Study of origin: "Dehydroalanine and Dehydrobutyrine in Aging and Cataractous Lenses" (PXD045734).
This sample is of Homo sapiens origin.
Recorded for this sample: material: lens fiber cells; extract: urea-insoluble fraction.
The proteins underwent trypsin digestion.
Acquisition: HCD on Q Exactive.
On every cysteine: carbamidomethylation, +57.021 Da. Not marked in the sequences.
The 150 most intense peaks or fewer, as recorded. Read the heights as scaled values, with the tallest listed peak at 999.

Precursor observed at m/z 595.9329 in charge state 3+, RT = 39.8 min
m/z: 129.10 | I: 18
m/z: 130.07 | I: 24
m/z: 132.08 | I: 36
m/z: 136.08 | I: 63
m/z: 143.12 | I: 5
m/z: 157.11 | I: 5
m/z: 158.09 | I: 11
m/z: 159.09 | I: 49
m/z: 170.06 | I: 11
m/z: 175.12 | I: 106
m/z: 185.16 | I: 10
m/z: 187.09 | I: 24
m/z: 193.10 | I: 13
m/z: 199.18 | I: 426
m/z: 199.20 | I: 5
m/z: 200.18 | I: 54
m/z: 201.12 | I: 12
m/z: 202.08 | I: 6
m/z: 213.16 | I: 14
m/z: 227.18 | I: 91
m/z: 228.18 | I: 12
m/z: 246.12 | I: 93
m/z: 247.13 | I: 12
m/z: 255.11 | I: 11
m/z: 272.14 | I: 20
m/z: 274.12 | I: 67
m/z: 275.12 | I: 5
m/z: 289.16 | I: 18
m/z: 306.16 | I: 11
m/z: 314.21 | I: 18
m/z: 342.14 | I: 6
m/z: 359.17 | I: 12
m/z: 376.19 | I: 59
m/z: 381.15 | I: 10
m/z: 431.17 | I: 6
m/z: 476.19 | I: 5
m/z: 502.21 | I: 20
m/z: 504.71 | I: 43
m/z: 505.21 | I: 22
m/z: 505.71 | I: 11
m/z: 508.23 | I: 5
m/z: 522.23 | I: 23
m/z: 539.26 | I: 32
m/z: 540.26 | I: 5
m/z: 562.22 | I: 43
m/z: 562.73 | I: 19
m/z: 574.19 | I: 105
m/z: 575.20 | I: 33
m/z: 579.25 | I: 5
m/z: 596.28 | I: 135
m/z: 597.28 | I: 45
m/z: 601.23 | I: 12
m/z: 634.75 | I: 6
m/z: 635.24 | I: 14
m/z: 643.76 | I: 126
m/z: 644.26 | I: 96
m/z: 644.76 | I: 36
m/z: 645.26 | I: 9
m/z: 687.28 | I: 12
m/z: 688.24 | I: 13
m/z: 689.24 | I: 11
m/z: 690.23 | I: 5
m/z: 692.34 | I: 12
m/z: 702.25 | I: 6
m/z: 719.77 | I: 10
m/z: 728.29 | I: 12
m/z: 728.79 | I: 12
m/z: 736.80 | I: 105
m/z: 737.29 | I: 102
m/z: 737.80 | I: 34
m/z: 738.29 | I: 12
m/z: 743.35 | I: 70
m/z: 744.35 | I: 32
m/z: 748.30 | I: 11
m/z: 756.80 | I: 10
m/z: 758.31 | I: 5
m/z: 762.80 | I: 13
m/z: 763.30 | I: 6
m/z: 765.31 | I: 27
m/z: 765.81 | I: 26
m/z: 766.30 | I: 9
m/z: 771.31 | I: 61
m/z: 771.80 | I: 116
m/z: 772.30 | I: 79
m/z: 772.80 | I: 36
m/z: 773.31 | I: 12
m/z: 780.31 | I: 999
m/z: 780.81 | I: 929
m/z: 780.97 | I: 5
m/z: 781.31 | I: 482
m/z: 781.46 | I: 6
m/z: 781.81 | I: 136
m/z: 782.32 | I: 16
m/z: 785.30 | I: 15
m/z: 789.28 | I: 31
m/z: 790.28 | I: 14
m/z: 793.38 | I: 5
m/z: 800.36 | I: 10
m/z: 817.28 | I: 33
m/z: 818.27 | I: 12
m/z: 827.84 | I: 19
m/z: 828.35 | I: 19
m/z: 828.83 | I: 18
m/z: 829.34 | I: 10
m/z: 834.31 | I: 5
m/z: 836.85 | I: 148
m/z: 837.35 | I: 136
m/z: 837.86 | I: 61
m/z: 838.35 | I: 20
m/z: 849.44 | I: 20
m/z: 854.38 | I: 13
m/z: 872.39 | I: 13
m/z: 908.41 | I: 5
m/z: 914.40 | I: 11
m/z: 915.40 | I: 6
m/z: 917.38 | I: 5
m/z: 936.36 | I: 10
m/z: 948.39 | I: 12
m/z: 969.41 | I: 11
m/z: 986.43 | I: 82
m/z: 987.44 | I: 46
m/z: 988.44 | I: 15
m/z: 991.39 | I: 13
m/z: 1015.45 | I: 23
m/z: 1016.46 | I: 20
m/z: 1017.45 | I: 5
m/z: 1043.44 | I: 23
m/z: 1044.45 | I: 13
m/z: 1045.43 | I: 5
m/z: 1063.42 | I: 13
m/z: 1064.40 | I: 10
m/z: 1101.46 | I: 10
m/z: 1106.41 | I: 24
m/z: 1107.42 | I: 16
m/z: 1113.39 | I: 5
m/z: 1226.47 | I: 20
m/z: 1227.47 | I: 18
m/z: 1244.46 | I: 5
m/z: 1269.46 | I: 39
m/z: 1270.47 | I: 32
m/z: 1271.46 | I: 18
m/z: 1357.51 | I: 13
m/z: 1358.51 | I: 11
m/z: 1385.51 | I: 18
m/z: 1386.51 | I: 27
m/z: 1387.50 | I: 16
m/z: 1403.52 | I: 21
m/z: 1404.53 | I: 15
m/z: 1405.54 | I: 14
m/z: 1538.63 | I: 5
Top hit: LISWYDNEFGYSNR with a sodium ion in place of a proton (+21.982 Da); the site is not settled
Confidence: 0.90
Not ruled out: none close
Protein: Glyceraldehyde-3-phosphate dehydrogenase (GAPDH, P04406); Organism: Homo sapiens; Observed mass: 1784.777 Da
Annotated peaks: 136.08 -> immonium Y, 157.11 -> y1-H2O+, 158.09 -> y1-NH3+, 159.09 -> immonium W, 175.12 -> y1+, 199.18 -> a2+, 200.18 -> a2+ isotope, 201.12 -> int(IS), 202.08 -> int(SN), 227.18 -> b2+, 228.18 -> b2+ isotope, 246.12 -> int(SW-CO), 247.13 -> int(SW-CO) isotope, 272.14 -> y2-NH3+, 274.12 -> int(SW), 275.12 -> int(SW) isotope, 289.16 -> y2+, 314.21 -> b3+, 359.17 -> y3-NH3+, 376.19 -> y3+, 522.23 -> y4-NH3+, 539.26 -> y4+, 540.26 -> y4+ isotope, 562.22 -> y9++, 562.73 -> y9++ isotope, 574.19 -> int(SWYD(na)), 575.20 -> int(SWYD(na)) isotope, 579.25 -> y5-NH3+, 634.75 -> y10-H2O++, 635.24 -> y10-NH3++, 643.76 -> y10++, 644.26 -> y10++ isotope, 644.76 -> y10++ 2nd isotope, 645.26 -> y10++ 3rd isotope, 728.29 -> y11-NH3++, 728.79 -> y11-NH3++ isotope, 736.80 -> y11++, 737.29 -> y11++ isotope, 737.80 -> y11++ 2nd isotope, 743.35 -> y6+, 744.35 -> y6+ isotope, 771.31 -> y12-H2O++, 771.80 -> y12-NH3++, 772.30 -> y12-NH3++ isotope, 772.80 -> y12-NH3++ 2nd isotope, 773.31 -> y12-NH3++ 3rd isotope, 780.31 -> y12++, 780.81 -> y12++ isotope, 781.31 -> y12++ 2nd isotope, 781.81 -> y12++ 3rd isotope, 800.36 -> b6+, 827.84 -> y13-H2O++, 836.85 -> y13++, 837.35 -> y13++ isotope, 837.86 -> y13++ 2nd isotope, 838.35 -> y13++ 3rd isotope, 854.38 -> y7-H2O+, 872.39 -> y7+, 914.40 -> b7+, 915.40 -> b7+ isotope, 969.41 -> y8-NH3+, 986.43 -> y8+, 987.44 -> y8+ isotope, 988.44 -> y8+ 2nd isotope, 1015.45 -> a8+, 1016.46 -> a8+ isotope, 1043.44 -> b8+, 1044.45 -> b8+ isotope, 1106.41 -> y9-NH3+